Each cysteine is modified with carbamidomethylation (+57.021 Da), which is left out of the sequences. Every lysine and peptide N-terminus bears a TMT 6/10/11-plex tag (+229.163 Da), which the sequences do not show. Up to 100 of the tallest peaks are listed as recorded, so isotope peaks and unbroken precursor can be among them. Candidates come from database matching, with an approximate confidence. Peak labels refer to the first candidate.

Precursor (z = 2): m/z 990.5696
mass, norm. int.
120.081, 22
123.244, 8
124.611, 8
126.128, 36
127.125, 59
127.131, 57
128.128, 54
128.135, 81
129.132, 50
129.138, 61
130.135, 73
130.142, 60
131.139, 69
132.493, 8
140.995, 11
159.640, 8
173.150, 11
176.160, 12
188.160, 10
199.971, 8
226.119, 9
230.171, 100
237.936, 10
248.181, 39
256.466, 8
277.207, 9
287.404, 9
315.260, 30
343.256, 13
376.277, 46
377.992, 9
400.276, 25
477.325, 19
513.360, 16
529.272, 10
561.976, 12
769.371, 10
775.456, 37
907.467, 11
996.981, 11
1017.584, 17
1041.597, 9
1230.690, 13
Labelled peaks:
- 376.277: y1
- 477.325: y2
- 343.256: b1
- 400.276: b2
- 513.360: b3
- 775.456: b5
- 1017.584: b7
- 1230.690: b9
- 315.260: a1
- 120.081: F immonium
- 230.171: cleaved tag
- 126.128: reporter
- 127.125: reporter
- 127.131: reporter
- 128.128: reporter
- 128.135: reporter
- 129.132: reporter
- 129.138: reporter
- 130.135: reporter
- 130.142: reporter
- 131.139: reporter
Matches:
- IGLFDLEVNCLTK (confidence 0.99)
Modified residues: only the fixed ones | Theoretical neutral mass: 1979.1167 Da | Precursor error: +4.0 ppm | Intensity explained: 80% | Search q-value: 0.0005 | Source protein: Probable phospholipid-transporting ATPase IIA (Atp9a, O70228) | Position in protein: 293-305 | Taxon: Mus musculus | Stretches of unproven order: F4-D5, L6-E7, V8-N9, C10-L11

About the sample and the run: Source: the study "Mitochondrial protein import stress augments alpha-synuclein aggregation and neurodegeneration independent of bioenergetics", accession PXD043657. Taxon: Mus musculus. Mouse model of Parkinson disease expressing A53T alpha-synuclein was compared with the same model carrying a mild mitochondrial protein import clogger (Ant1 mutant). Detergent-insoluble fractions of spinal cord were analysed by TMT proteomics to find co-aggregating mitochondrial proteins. The sample: material: spinal cord, Triton X-100 insoluble fraction; extract: 0.5% Triton X-100 insoluble fraction. Digestion protease: trypsin. These spectra were measured on Orbitrap Fusion Lumos.